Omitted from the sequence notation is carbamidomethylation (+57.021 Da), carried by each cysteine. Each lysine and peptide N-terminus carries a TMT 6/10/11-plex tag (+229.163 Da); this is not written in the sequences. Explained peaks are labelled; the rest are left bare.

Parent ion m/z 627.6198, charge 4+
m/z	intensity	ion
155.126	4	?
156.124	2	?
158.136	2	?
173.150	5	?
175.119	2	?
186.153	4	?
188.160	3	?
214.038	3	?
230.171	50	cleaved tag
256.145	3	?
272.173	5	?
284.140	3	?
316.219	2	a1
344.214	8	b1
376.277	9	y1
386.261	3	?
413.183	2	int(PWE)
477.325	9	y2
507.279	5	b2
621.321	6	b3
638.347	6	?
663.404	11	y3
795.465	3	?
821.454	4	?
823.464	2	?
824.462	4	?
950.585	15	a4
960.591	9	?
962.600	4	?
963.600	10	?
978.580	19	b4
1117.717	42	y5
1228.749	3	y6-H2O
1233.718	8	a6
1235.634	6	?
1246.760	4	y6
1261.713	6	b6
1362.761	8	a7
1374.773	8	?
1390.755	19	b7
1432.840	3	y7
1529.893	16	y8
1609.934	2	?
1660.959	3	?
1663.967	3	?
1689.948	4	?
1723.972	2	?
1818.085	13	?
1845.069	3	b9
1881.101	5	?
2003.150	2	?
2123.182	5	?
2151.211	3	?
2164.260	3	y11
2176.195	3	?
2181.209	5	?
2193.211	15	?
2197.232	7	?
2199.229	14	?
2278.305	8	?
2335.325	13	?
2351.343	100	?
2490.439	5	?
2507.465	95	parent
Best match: NYNKPWEPKWTK, firm, 99%
Modifications: only the fixed ones
Formula: C108[13C]16H187N23[15N]4O27
Calculated monoisotopic mass: 2506.4508 Da
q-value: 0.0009
Source protein: ATP synthase F(0) complex subunit 8 (MT-ATP8, P03928)
Neutral mass: 2506.450 Da
Order not shown by the fragments: P8-K9

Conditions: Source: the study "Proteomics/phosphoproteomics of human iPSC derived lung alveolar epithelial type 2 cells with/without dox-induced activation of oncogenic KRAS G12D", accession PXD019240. Organism: Homo sapiens. Protein digestion was performed with trypsin. What were the spectra measured on? Q Exactive HF-X. Fragment peaks have been charge-reduced to 1+ wherever their charge could be determined.